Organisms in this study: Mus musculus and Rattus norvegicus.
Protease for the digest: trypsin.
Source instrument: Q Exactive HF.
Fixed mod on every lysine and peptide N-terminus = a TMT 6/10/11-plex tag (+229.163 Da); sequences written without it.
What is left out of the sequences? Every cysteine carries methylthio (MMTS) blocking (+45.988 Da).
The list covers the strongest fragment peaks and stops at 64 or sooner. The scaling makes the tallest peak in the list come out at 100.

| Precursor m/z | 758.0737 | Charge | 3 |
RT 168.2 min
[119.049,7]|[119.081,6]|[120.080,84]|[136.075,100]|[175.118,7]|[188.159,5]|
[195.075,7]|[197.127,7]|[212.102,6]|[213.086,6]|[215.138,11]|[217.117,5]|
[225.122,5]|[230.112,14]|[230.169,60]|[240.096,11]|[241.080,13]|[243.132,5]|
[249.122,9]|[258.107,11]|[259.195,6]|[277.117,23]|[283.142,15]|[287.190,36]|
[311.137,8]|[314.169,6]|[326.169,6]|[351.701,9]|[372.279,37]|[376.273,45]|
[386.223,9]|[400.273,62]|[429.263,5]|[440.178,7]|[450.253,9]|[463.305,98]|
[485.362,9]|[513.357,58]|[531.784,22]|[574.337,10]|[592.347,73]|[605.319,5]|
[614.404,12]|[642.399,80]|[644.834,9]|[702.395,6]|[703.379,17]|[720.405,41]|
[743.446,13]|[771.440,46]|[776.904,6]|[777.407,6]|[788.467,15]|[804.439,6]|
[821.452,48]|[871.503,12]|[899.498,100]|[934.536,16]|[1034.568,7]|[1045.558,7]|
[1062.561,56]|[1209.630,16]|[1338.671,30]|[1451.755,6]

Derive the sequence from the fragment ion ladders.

Since the precursor at m/z 758.0737 has charge 3+, its neutral mass is 2271.199 Da.

Reading the y ions from the C-terminus, with water plus a proton (19.018) as the start:
y1 376.273: +357.255 = K(+229.16)
y2 463.305: +87.032 = S
y3 592.347: +129.042 = E
y4 720.405: +128.058 = Q
y5 821.452: +101.047 = T
y6 934.536: +113.084 = L/I
From the last y ion to the intact peptide (MH+): 1337.67 = a gap of unknown composition

b ladder (N-terminus first), start = proton (1.007):
b1 287.190: +286.183 = G with the terminal +229.16
b2 400.273: +113.083 = L/I
b3 513.357: +113.084 = L/I
b4 642.399: +129.042 = E
b5 771.440: +129.041 = E
b6 899.498: +128.058 = Q
b7 1062.561: +163.063 = Y
b8 1209.630: +147.069 = F
b9 1338.671: +129.041 = E
b10 1451.755: +113.084 = L/I

Spectrum assigned to GILEEQYFELTQESK (calc. 2271.204 Da). The steps do not tell L from I, so the letters chosen there are not shown by the ladders.

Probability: 0.99
Peak labels: F immonium at 120.08; Y immonium at 136.08; int(LT-H2O) at 197.13; int(TQ-H2O) at 212.10; int(LT) at 215.14; int(LE-H2O) at 225.12; int(TQ) at 230.11; intact tag at 230.17; int(EQ-H2O) at 240.10; int(LE) at 243.13; int(FE-CO) at 249.12; int(EQ) at 258.11; a1+ at 259.20; int(FE) at 277.12; int(YF-CO) at 283.14; b1+ at 287.19; int(YF) at 311.14; y4-H2O++ at 351.70; a2+ at 372.28; y1+ at 376.27; b2+ at 400.27; int(YFE) at 440.18; y2+ at 463.31; a3+ at 485.36; b3+ at 513.36; y3-H2O+ at 574.34; y3+ at 592.35; a4+ at 614.40; b4+ at 642.40; y4-H2O+ at 702.40; y4-NH3+ at 703.38; y4+ at 720.41; a5+ at 743.45; b5+ at 771.44; y5+ at 821.45; a6+ at 871.50; b6+ at 899.50; y6+ at 934.54; a7+ at 1034.57; y7-H2O+ at 1045.56; b7+ at 1062.56; b8+ at 1209.63; b9+ at 1338.67; b10+ at 1451.76